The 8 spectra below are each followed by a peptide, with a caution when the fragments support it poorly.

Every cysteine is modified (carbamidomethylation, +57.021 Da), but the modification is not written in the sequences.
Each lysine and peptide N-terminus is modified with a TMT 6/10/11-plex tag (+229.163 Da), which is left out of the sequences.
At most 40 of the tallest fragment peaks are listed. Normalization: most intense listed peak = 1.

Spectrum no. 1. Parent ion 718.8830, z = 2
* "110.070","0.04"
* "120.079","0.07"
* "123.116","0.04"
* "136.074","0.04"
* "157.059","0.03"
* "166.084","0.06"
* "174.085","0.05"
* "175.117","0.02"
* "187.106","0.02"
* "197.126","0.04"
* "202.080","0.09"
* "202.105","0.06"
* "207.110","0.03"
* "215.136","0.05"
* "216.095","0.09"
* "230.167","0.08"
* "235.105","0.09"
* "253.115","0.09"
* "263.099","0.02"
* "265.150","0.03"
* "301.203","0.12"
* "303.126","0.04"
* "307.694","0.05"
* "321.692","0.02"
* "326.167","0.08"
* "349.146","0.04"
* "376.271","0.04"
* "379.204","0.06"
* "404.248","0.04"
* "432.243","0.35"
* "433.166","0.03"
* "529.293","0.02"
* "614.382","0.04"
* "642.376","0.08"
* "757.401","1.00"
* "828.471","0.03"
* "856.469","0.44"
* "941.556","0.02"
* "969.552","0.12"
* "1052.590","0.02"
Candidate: none found

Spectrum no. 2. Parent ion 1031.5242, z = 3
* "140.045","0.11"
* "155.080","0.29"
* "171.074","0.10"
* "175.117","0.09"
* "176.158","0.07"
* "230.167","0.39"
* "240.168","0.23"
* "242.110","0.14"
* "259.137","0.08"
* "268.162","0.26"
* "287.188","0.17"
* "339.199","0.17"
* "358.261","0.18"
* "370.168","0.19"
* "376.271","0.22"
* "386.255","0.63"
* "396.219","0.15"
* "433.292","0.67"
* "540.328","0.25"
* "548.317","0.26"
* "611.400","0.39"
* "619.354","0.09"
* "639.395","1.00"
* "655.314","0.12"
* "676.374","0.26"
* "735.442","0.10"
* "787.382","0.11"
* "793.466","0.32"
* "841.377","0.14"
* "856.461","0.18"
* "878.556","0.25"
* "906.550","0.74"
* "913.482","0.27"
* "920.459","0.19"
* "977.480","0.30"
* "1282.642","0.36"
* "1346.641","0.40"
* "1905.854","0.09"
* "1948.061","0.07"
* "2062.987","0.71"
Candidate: GVPGVPGIPGLAGM(ox)QGEPGAQGPM(ox)GADGK, 75%; GVPGVPGIPGLAGMQGEP(ox)GAQGPM(ox)GADGK, 15%
The peaks do not settle the modification site.
Interpreted peaks for the leading candidate: 376.271 = y1 | 433.292 = y2 | 548.317 = y3 | 619.354 = y4 | 676.374 = y5 | 920.459 = y7 | 977.480 = y8 | 287.188 = b1 | 386.255 = b2 | 540.328 = b4 | 639.395 = b5 | 793.466 = b7 | 906.550 = b8 | 856.461 = y7-CH4SO | 913.482 = y8-CH4SO | 358.261 = a2 | 611.400 = a5 | 878.556 = a8 | 155.080 = int. PG | 268.162 = int. PGI | 339.199 = int. PGLA | 396.219 = int. PGLAG | 230.167 = tag ion

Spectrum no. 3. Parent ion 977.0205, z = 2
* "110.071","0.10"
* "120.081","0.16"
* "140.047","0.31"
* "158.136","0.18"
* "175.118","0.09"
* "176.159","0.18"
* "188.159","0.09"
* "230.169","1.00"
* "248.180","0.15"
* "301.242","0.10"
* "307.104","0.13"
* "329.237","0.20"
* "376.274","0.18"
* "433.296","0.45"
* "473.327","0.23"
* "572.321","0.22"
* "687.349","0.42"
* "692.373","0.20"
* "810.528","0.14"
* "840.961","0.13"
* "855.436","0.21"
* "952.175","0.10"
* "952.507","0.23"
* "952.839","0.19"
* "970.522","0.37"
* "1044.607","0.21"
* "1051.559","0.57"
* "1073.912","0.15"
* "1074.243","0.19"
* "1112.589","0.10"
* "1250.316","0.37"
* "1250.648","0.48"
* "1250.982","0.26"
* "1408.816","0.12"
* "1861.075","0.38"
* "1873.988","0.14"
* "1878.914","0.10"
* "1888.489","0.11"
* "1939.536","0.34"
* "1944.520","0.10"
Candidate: unidentified

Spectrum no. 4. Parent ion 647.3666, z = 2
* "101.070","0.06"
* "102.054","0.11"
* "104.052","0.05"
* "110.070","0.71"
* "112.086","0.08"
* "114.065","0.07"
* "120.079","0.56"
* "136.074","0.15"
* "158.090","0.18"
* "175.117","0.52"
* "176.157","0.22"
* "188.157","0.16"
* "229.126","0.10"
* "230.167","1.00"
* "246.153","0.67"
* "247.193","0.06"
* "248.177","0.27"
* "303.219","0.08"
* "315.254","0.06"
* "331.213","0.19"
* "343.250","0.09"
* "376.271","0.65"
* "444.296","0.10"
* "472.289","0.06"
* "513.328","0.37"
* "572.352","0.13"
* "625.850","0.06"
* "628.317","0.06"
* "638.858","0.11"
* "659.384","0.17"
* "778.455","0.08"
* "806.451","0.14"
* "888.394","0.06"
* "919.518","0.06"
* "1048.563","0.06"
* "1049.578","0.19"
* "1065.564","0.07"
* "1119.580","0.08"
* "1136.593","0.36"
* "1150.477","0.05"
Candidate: TLQSFLEAR, 95%
Calculated monoisotopic mass: 1292.7291 Da
Intensity explained: 50%
Backbone bonds with an ion: 7 of 8
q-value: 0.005
Residues whose order the peaks leave open: L6-E7
Interpreted peaks: 175.117 = y1 | 246.153 = y2 | 331.213 = b1 | 444.296 = b2 | 572.352 = b3 | 659.384 = b4 | 806.451 = b5 | 158.090 = y1-NH3 | 229.126 = y2-NH3 | 303.219 = a1 | 778.455 = a5 | 101.070 = imm(Q) | 102.054 = imm(E) | 112.086 = imm(R-NH3) | 120.079 = imm(F) | 230.167 = tag ion

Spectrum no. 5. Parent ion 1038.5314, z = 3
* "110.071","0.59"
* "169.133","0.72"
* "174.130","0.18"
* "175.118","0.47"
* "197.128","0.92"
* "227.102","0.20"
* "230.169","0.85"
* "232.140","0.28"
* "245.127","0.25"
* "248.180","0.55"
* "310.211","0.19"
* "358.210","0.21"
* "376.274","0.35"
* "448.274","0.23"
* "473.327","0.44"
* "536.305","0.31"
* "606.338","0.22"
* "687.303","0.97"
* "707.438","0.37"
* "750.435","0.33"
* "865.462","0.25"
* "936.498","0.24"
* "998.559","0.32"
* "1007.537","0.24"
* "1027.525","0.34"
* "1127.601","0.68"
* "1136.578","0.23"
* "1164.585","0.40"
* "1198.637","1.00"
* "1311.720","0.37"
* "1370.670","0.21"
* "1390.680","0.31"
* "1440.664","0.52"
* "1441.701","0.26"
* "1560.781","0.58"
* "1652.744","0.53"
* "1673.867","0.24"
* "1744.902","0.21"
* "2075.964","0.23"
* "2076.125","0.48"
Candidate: VQLHYQEAIPFLIEGVTSGDPGADDGR, 90%
Calculated monoisotopic mass: 3112.5668 Da
Intensity explained: 38%
Backbone bonds with an ion: 8 of 26
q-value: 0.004
Residues whose order the peaks leave open: V1-H4, Y5-Q6, P10-D20, P21-D25
Interpreted peaks: 175.118 = y1 | 232.140 = y2 | 687.303 = y7 | 707.438 = b4 | 998.559 = b6 | 1127.601 = b7 | 1198.637 = b8 | 1311.720 = b9 | 358.210 = int. IPF | 110.071 = imm(H) | 230.169 = tag ion

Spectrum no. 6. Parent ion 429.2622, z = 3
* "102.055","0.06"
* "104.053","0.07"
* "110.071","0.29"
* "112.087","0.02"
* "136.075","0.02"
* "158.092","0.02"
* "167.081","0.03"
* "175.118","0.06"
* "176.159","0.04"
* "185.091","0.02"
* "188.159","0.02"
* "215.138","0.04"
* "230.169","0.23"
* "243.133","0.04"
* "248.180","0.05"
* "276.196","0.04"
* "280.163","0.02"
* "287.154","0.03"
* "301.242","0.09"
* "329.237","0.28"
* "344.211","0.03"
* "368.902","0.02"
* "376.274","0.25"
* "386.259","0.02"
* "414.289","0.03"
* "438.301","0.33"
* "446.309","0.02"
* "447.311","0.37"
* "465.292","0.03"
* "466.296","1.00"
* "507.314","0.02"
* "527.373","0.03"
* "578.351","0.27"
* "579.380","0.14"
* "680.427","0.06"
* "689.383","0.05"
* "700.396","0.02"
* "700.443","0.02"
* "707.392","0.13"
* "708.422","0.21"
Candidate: VHLEMAK, 95%
Calculated monoisotopic mass: 1284.7630 Da
Intensity explained: 87%
Backbone bonds with an ion: 6 of 6
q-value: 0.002
Residues whose order the peaks leave open: none
Interpreted peaks: 376.274 = y1 | 447.311 = y2 | 578.351 = y3 | 707.392 = y4 | 329.237 = b1 | 466.296 = b2 | 579.380 = b3 | 708.422 = b4 | 689.383 = y4-H2O | 301.242 = a1 | 438.301 = a2 | 680.427 = a4 | 215.138 = int. LE-CO | 243.133 = int. LE | 102.055 = imm(E) | 104.053 = imm(M) | 110.071 = imm(H) | 230.169 = tag ion

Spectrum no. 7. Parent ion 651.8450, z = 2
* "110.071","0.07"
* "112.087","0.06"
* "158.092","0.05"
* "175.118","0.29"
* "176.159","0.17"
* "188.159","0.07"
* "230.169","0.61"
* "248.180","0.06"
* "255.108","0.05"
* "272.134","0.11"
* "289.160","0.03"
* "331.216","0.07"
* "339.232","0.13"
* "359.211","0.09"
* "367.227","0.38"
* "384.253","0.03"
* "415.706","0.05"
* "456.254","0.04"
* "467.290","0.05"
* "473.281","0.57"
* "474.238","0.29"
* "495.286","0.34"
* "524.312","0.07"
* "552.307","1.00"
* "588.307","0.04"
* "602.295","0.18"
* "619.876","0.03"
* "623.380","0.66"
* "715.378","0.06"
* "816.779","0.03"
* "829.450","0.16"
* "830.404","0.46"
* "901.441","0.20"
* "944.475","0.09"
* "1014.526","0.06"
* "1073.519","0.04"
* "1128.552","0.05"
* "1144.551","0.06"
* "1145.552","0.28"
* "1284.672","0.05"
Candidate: ERWQDSPR, 55%
Interpreted peaks: 175.118 = y1 | 359.211 = b1 | 829.450 = b4 | 944.475 = b5 | 1128.552 = b7 | 158.092 = y1-NH3 | 331.216 = a1 | 112.087 = imm(R-NH3) | 230.169 = tag ion

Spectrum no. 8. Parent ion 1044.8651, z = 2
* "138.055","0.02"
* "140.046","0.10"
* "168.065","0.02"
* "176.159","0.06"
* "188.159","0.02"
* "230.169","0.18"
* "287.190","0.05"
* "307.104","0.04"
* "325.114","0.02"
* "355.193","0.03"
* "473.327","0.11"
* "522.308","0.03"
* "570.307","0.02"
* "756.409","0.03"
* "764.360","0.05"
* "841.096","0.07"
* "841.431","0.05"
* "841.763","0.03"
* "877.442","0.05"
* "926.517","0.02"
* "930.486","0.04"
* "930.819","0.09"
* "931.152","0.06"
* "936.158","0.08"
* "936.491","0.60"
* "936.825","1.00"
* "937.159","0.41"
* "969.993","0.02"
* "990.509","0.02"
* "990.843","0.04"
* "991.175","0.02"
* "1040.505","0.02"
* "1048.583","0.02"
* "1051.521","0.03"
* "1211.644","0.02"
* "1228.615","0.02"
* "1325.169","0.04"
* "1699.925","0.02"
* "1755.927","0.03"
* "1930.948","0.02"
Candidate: unidentified

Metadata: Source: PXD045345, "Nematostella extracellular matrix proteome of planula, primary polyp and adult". Sample species: Nematostella vectensis. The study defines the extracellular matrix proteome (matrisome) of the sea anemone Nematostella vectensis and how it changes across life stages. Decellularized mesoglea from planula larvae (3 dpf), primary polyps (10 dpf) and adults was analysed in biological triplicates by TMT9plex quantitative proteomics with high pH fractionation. Cleaved with trypsin. What were the spectra measured on? Q Exactive.